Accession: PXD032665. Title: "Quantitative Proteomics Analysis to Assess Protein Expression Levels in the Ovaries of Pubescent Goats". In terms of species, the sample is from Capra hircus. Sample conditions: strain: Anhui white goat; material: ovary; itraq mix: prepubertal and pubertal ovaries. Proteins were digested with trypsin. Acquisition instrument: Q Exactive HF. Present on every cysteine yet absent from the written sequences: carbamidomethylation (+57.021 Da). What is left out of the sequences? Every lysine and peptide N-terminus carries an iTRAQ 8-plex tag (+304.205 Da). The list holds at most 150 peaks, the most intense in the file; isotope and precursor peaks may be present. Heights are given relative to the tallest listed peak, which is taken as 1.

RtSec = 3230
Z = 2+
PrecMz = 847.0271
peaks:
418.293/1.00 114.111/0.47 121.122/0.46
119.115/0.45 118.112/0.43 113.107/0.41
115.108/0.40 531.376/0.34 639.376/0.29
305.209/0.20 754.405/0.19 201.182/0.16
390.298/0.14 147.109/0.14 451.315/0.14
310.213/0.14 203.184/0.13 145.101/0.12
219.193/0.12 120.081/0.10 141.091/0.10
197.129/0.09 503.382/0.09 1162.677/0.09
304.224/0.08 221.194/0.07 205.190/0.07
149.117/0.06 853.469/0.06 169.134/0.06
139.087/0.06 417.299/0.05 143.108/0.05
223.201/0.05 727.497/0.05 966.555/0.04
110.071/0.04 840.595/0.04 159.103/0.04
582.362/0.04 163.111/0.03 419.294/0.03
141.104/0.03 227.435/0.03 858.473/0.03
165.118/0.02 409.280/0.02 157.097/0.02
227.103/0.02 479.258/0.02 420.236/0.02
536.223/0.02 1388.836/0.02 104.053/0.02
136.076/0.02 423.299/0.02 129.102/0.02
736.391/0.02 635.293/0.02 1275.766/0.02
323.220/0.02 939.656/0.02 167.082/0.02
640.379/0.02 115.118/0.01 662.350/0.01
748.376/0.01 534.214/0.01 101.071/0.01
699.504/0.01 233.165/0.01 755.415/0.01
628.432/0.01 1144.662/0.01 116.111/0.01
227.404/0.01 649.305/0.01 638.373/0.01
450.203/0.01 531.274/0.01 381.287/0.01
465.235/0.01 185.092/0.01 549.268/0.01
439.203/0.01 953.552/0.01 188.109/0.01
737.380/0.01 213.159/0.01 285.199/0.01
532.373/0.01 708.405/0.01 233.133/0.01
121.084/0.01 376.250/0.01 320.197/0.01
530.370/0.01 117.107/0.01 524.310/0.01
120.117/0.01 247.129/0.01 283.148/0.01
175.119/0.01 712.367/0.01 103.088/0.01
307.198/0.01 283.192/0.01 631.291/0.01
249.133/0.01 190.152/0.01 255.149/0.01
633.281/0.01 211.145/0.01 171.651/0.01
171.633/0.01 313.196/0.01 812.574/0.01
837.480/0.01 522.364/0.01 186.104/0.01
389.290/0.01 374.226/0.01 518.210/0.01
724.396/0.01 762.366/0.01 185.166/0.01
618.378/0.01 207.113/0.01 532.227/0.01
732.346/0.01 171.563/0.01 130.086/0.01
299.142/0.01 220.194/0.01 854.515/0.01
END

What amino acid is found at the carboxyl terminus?
Lysine, written K.

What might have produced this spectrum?
LIPVLVN(+0.98)GMK [very strong, 99%]

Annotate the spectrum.
104.053: immonium M, 113.107: tag reporter, 114.111: tag reporter, 115.108: tag reporter, 115.118: tag reporter, 116.111: tag reporter, 117.107: tag reporter, 118.112: tag reporter, 119.115: tag reporter, 120.117: tag reporter, 121.122: tag reporter, 169.134: int PV-CO, 185.166: int VL-CO, 197.129: int PV, 211.145: int IP, 213.159: int VL, 305.209: whole tag, 310.213: int IPV, 390.298: a(1), 409.280: int PVLV, 418.293: b(1), 419.294: b(1) isotope, 451.315: y(1), 503.382: a(2), 524.310: int PVLVN(+0.98), 531.376: b(2), 582.362: y(2), 628.432: b(3), 638.373: y(9)++, 639.376: y(3), 640.379: y(3) isotope, 699.504: a(4), 727.497: b(4), 736.391: y(4)-H2O, 737.380: y(4)-NH3, 754.405: y(4), 840.595: b(5), 853.469: y(5), 939.656: b(6), 966.555: y(6), 1162.677: y(8), 1275.766: y(9)

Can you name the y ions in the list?
y1, y2, y3, y4, y5, y6, y8 and y9.

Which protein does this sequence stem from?
Transportin-1 (TNPO1, A0A452FTN8), residues 308 to 317 (shared; other genes: 2).